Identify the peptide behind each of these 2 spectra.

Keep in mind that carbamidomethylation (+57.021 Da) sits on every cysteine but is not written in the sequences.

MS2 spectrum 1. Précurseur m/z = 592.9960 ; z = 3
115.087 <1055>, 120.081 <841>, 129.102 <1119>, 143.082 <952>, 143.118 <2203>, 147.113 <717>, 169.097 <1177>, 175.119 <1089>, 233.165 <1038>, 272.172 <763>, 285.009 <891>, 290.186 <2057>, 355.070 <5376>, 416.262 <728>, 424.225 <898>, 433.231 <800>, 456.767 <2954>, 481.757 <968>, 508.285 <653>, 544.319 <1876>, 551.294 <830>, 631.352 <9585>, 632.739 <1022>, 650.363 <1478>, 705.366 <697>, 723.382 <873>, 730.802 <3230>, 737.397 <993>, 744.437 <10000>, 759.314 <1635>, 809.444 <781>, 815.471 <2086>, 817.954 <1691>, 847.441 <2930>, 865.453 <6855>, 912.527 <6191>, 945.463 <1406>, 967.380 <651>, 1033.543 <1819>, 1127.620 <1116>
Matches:
1. AASALHVSQPALSQQIR, probability 0.99
Molecular formula: C76H129N25O24
Monoisotopic mass: 1775.9642 Da
Peaks accounted for:
| m/z | ion |
|---|---|
| 175.119 | y1 |
| 416.262 | y3 |
| 544.319 | y4 |
| 631.352 | y5 |
| 744.437 | y6 |
| 815.471 | y7 |
| 912.527 | y8 |
| 456.767 | y8^2 |
| 1127.620 | y10 |
| 817.954 | y15^2 |
| 143.082 | b2 |
| 551.294 | b6 |
| 650.363 | b7 |
| 737.397 | b8 |
| 865.453 | b9 |
| 433.231 | b9^2 |
| 481.757 | b10^2 |
| 1033.543 | b11 |
| 809.444 | y15-NH3^2 |
| 847.441 | b9-H2O |
| 424.225 | b9-H2O^2 |
| 115.087 | a2 |
| 169.097 | internal PA |

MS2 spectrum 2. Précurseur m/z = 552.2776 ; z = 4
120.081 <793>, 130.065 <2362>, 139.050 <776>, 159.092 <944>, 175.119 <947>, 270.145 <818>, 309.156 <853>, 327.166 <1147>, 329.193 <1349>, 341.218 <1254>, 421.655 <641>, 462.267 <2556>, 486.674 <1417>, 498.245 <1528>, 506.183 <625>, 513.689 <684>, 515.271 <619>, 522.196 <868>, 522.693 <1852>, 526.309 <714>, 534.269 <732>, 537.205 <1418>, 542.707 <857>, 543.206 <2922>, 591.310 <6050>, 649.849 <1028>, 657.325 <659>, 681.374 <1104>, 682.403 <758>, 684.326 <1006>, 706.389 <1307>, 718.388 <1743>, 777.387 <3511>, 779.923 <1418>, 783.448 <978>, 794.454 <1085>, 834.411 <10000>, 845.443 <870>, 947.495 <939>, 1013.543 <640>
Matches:
1. LGADCMFLDISHKPADFIR, probability 0.90
Molecular formula: C98H152N26O28S2
Monoisotopic mass: 2205.0711 Da
Peaks accounted for:
| m/z | ion |
|---|---|
| 175.119 | y1 |
| 718.388 | y6 |
| 649.849 | y11^2 |
| 706.389 | y12^2 |
| 779.923 | y13^2 |
| 845.443 | y14^2 |
| 120.081 | imm. F |

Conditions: Cleavage enzyme: trypsin. Instrument = Orbitrap Fusion Lumos.